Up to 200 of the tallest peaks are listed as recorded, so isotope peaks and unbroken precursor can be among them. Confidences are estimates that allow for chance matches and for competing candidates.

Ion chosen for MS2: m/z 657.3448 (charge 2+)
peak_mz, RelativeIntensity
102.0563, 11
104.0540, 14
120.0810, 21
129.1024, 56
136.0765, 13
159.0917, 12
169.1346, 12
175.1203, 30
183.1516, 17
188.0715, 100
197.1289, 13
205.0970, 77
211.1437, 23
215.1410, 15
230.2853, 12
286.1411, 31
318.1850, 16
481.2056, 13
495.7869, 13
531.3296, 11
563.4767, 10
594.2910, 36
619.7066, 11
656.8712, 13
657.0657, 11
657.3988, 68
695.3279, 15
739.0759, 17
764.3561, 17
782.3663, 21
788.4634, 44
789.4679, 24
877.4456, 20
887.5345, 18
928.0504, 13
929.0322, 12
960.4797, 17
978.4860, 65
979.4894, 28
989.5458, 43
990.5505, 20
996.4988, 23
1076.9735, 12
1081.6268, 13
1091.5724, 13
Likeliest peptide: EDVHLTSITLW
ID confidence: 99%
Modifications: none
Chemical formula: C60H92N14O19
Calculated mass: 1312.6663 Da
Intensity explained: 33%
Bonds covered: 6 of 10
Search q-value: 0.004
From protein: sulfate adenylyltransferase (SAMN02745219_03055, A0A1M6L4S9)
Residues: 260-270
Peak labels: 102.0563 a1, 159.0917 imm. W, 205.0970 y1, 318.1850 y2, 481.2056 b4, 594.2910 b5, 695.3279 b6, 764.3561 b7-H2O, 782.3663 b7, 877.4456 b8-H2O, 978.4860 b9-H2O, 979.4894 b9-H2O 13C, 996.4988 b9, 1091.5724 b10-H2O

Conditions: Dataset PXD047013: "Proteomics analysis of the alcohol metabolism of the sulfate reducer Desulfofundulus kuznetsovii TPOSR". The sample derives from Desulfofundulus sp. TPOSR. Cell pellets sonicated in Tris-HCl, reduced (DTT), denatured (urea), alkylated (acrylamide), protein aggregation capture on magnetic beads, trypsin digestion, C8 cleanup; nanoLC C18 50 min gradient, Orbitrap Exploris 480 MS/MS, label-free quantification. Digestion: trypsin. The mass spectrometer used was Orbitrap Exploris 480, with HCD as the fragmentation method.